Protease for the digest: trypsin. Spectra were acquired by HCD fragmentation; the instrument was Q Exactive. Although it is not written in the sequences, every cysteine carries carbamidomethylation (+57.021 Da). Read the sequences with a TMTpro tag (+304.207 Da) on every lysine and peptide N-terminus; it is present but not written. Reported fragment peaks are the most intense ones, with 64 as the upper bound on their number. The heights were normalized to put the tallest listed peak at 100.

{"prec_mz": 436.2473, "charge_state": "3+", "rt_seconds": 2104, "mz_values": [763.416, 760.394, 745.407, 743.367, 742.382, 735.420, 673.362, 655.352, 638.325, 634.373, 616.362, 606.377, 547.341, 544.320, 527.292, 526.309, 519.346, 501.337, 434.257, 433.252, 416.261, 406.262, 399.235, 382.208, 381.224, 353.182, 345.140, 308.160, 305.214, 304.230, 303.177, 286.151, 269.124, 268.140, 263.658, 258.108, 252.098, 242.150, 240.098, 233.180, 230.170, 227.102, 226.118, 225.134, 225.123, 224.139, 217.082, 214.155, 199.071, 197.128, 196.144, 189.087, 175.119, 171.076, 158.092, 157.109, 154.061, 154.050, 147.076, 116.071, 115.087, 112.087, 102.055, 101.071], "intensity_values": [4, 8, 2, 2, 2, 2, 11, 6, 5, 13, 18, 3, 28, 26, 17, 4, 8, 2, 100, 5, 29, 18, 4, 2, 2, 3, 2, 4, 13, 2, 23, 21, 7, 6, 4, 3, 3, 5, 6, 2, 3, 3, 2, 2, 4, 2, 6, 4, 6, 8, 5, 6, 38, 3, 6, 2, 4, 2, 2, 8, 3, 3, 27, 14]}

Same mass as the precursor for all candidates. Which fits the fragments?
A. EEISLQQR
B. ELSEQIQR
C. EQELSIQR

Selected: B, ELSEQIQR. Count of matched b and y ions: 5 for A, 10 for B and 5 for C.

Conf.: 0.99
Marked peaks: {"101.071": "Imm-Q", "102.055": "Imm-E", "112.087": "Imm-R-NH3", "157.109": "y1-H2O", "158.092": "y1-NH3", "175.119": "y1", "189.087": "int. SE-CO", "199.071": "int. SE-H2O", "214.155": "int. QI-CO", "217.082": "int. SE", "240.098": "int. EQ-H2O", "242.150": "int. QI", "258.108": "int. EQ", "286.151": "y2-NH3", "303.177": "y2", "305.214": "cleaved tag", "345.140": "int. SEQ", "399.235": "y3-NH3", "406.262": "a1", "416.261": "y3", "434.257": "b1", "519.346": "a2", "526.309": "y4-H2O", "527.292": "y4-NH3", "544.320": "y4", "547.341": "b2", "606.377": "a3", "616.362": "b3-H2O", "634.373": "b3", "655.352": "y5-H2O", "673.362": "y5", "735.420": "a4", "742.382": "y6-H2O", "743.367": "y6-NH3", "745.407": "b4-H2O", "760.394": "y6", "763.416": "b4"}